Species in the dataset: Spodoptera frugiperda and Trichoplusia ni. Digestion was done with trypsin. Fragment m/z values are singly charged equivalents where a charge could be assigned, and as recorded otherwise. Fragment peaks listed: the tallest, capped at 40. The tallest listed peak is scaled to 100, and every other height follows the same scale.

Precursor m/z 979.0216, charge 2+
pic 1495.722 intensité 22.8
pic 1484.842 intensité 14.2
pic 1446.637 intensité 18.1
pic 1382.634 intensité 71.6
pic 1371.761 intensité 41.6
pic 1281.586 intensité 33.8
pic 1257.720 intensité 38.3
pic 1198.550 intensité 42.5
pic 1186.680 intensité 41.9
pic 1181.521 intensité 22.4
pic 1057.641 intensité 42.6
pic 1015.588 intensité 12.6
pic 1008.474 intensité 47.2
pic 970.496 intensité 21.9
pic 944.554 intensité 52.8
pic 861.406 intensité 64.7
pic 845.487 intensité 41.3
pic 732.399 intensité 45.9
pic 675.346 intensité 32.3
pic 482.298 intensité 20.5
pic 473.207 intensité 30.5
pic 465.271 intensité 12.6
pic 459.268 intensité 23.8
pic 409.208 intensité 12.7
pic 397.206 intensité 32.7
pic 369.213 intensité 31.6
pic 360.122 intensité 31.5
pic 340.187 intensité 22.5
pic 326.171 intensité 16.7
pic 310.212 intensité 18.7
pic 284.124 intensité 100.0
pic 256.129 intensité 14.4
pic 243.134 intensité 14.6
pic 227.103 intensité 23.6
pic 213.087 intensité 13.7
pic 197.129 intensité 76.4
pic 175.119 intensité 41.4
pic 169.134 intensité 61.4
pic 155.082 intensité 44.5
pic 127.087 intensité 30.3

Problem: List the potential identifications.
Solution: LPDM[+15.9949]LNAEIVLGSVQSVR
Reliability: high

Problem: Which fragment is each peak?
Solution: 175.119 (y1), 732.399 (y7), 845.487 (y8), 944.554 (y9), 1057.641 (y10), 1186.680 (y11), 1257.720 (y12), 1371.761 (y13), 1484.842 (y14), 326.171 (b3), 473.207 (b4), 409.208 (b4-CH4SO), 360.122 (int(PDM[+15.9949]))

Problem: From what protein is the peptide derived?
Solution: U5 small nuclear ribonucleoprotein 200 kDa helicase (LOC118278594, A0A9R0F426, Spodoptera frugiperda), residues 902 to 919; the same sequence is also encoded elsewhere (other genes: 1).

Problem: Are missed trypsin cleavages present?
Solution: Count: 0.

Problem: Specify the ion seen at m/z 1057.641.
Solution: m/z 1057.641, ion y10, the last 10 residues (IVLGSVQSVR), charge 1+.

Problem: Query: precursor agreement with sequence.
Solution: The mass error is -3.3 ppm, as the calculated m/z is 979.0248.